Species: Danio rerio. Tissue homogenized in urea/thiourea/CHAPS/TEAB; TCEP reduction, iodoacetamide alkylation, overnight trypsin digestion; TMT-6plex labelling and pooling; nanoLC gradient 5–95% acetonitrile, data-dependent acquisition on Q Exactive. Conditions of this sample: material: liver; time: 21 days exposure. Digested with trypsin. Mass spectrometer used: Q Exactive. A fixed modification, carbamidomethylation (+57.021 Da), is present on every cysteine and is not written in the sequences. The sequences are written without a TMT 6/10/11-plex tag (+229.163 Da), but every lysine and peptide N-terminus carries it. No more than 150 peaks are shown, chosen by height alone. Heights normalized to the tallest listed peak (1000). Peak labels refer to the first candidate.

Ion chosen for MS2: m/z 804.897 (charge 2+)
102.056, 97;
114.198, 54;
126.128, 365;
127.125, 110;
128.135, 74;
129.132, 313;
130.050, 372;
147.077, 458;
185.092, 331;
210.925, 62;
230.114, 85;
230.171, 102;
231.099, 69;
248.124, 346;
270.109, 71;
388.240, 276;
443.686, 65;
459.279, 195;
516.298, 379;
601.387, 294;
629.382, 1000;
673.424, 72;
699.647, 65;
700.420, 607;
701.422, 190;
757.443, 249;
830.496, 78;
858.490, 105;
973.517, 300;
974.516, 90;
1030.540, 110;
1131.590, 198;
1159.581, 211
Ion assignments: 147.077 is y1 +Q, 248.124 is y2 +T, 388.240 is b2 +GT, 459.279 is b3 +A, 516.298 is b4 +G, 629.382 is b5 +L, 700.420 is b6 +A, 757.443 is b7 +G, 858.490 is b8 +T, 973.517 is b9 +D, 1030.540 is b10 +G, 1159.581 is b11 +E, 230.114 is y2-H2O, 231.099 is y2-NH3, 601.387 is a5, 830.496 is a8, 1131.590 is a11, 102.056 is imm E, 230.171 is cleaved tag, 126.128 is reporter, 127.125 is reporter, 128.135 is reporter, 129.132 is reporter, 701.422 is b6 iso1, 974.516 is b9 iso1
Putative IDs:
- GTAGLAGTDGETTTQ (0.99)
Formula: C62[13C]4H110N17[15N]O28
Matched intensity: 85%
Cleavages seen: 12 of 14
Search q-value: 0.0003
Species: Danio rerio
Neutral mass: 1607.779 Da
Order taken from the database: G1-T2